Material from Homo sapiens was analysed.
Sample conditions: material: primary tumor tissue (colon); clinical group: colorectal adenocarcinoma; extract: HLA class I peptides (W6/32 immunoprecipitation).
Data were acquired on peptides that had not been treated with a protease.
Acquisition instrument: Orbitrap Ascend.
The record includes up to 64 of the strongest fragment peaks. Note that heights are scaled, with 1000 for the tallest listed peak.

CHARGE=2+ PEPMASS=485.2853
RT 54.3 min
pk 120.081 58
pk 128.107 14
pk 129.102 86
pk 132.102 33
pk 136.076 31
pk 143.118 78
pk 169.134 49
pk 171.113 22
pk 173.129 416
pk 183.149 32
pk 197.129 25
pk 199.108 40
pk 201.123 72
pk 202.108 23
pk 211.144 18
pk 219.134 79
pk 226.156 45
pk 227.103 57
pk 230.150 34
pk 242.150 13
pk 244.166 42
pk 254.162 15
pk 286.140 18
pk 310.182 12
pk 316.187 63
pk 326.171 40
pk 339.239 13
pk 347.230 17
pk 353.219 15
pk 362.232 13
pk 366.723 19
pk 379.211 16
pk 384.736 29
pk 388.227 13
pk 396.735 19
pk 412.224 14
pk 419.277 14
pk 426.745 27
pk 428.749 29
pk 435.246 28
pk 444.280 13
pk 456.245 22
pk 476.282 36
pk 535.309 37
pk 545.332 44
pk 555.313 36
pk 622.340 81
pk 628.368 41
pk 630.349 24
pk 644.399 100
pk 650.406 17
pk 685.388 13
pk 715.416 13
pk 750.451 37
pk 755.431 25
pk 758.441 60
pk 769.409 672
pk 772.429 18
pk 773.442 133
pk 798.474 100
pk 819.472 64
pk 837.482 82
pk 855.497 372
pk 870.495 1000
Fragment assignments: 132.102 y1; 169.134 a2; 197.129 b2; 201.123 y2-H2O; 219.134 y2; 316.187 y3; 326.171 b3; 426.745 y8-H2O 2+; 444.280 y4; 476.282 p-H2O 2+; 545.332 y5; 555.313 int. PEVTK; 644.399 y6; 755.431 y7-H2O; 773.442 y7; 870.495 y8
Top candidate: VPEVTKPSL [high, 99%]
Formula: C44H76N10O14 | Mass error: +1.9 ppm | Bonds covered: 8 of 8 | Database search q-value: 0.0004 | Precursor neutral mass: 968.556 Da